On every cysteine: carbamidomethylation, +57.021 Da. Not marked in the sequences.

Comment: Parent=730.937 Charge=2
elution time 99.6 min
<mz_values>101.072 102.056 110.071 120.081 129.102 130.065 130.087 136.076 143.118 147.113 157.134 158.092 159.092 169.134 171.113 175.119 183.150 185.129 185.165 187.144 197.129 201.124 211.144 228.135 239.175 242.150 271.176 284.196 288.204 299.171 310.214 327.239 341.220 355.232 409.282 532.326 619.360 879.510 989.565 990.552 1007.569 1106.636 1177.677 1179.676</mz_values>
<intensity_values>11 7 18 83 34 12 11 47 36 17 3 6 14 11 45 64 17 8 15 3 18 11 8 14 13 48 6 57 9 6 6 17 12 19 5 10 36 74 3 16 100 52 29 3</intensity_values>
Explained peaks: 175.119 -> y(1) +R, 288.204 -> y(2) +L, 532.326 -> y(4) +MI, 619.360 -> y(5) +S, 879.510 -> y(7) +FL, 1007.569 -> y(8) +Q, 1106.636 -> y(9) +V, 1177.677 -> y(10) +A, 171.113 -> b(2) +LG, 284.196 -> b(3) +L, 355.232 -> b(4) +A, 158.092 -> y(1)-NH3, 271.176 -> y(2)-NH3, 989.565 -> y(8)-H2O, 990.552 -> y(8)-NH3, 143.118 -> a(2), 327.239 -> a(4), 157.134 -> internal LA-CO, 185.129 -> internal LA, 201.124 -> internal LS, 228.135 -> internal VQ, 242.150 -> internal GLA, 299.171 -> internal AVQ, 341.220 -> internal GLAV, 101.072 -> imm(Q), 120.081 -> imm(F)
Ranked matches:
- LGLAVQFLSMILR (99%)
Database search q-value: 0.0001 | Order taken from the database: L1-G2, F7-L8, M10-I11

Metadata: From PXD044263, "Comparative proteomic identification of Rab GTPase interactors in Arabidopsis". The origin of the sample is Arabidopsis thaliana. The study sought candidate interactors of post-Golgi Rab GTPases in Arabidopsis roots. GFP-tagged RAB-A5c, RAB-A2a and RAB-G3f were pulled down with anti-GFP beads from crosslinked microsomes, with untagged wild-type Col-0 plants as control, about three replicates per line. Interactor lists were ranked by comparing the proteomes. Sample details: strain: Col-0; material: roots; treatment: naphthyl acetic acid; dose: 5 µM; time: 3 days after treatment (17 days growth); medium: 0.3x Murashige and Skoog, 1% sucrose, liquid; extract: anti-GFP co-immunoprecipitation of crosslinked microsomes. For digestion, trypsin was used. Measured on Q Exactive.